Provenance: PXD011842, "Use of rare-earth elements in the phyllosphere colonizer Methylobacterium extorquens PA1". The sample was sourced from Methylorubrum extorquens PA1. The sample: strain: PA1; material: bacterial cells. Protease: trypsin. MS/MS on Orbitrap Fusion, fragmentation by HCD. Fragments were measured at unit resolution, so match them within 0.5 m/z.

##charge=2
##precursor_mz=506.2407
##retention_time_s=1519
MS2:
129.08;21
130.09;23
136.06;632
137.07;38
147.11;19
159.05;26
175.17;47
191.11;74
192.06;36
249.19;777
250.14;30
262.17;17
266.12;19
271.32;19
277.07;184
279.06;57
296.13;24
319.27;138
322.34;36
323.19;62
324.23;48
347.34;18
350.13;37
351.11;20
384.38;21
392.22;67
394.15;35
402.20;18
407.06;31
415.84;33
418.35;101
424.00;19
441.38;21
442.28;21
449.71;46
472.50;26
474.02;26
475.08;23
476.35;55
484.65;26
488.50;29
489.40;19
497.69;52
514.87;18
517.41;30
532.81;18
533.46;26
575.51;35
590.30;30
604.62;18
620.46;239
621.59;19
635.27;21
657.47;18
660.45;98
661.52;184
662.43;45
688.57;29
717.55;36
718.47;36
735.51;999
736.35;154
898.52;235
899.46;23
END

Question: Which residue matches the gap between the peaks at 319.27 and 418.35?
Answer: That is a gap of 99.08, so it matches valine (V) (residue mass 99.07).

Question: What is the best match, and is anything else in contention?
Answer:
#1 LYDDSVGSR [99%]

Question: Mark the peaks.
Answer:
136.06	imm Y
175.17	y1+
249.19	a2+
277.07	b2+
319.27	y3+
392.22	b3+
418.35	y4+
620.46	y6+
621.59	y6+ isotope
735.51	y7+
736.35	y7+ isotope
898.52	y8+
899.46	y8+ isotope

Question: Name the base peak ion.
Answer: It is y7+ at m/z 735.51: the last 7 residues (DDSVGSR), charge 1+.

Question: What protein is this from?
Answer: Beta-lactamase family protein (KEC54_25345, A0AAX3WGJ2), residues 252 to 260 (not unique: other genes encoding it, 2).

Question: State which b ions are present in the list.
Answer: b2 and b3.

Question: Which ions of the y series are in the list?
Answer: y1, y3, y4, y6, y7 and y8.